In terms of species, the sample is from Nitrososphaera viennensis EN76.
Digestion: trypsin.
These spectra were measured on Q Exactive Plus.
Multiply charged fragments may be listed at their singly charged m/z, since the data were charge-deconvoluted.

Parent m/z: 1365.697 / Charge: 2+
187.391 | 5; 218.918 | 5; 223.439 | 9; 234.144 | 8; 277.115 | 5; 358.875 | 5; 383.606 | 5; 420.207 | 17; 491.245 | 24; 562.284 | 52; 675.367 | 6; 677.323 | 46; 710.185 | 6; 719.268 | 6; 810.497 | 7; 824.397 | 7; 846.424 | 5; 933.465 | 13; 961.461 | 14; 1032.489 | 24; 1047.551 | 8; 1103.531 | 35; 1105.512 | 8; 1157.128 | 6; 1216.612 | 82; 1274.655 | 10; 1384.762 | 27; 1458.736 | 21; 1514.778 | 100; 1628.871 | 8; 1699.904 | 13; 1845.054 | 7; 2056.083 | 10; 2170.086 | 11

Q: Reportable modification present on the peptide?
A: Yes, it is modified: cyclisation to pyroglutamate on the N-terminus.

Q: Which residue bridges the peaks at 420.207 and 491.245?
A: They sit 71.038 apart, and that matches alanine (A) (residue mass 71.037).

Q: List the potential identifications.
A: (-17.03)-QIHSIDFHAAIGPSQVLSGNIAAGESK, probability 99%

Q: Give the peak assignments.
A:
mz,ion
1514.778,y16
1216.612,b11
562.284,y6
677.323,b6
1103.531,b10
491.245,y5
1032.489,b9
420.207,y4
961.461,b8
933.465,y10
234.144,y2
824.397,b7
675.367,y7
846.424,y9

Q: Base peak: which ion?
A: The identity of the m/z 1514.778 peak is y16: the last 16 residues (GPSQVLSGNIAAGESK), charge 1+.

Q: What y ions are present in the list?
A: y2, y4, y5, y6, y7, y9, y10 and y16.